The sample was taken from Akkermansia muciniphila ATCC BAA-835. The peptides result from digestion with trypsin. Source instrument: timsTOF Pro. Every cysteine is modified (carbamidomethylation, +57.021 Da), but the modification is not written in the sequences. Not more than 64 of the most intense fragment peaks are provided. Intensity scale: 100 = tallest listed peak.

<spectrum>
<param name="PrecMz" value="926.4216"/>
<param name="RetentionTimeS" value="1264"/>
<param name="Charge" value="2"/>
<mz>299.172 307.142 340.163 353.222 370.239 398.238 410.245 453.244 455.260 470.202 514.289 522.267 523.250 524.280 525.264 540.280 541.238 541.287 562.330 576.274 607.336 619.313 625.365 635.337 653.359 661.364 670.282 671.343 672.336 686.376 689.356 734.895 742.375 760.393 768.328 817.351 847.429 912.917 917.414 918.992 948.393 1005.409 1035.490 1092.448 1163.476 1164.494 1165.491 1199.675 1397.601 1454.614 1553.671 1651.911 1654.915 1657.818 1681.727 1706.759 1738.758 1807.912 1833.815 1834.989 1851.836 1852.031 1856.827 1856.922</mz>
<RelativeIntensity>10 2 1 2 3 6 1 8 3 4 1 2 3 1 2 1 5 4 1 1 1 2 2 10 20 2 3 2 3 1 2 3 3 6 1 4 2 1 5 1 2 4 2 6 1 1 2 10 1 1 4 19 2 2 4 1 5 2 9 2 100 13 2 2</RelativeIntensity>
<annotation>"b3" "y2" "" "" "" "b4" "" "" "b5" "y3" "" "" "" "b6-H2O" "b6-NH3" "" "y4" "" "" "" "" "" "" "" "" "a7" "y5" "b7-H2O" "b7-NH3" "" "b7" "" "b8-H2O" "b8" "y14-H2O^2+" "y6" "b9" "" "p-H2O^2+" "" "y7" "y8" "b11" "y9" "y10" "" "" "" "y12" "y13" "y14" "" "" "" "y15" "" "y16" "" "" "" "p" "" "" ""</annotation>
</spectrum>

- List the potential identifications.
  LGQVGSFASGMFEAYCK (high, 99%)

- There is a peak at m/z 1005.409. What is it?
  That peak, m/z 1005.409, is y8: the last 8 residues (GMFEAYCK), charge 1+.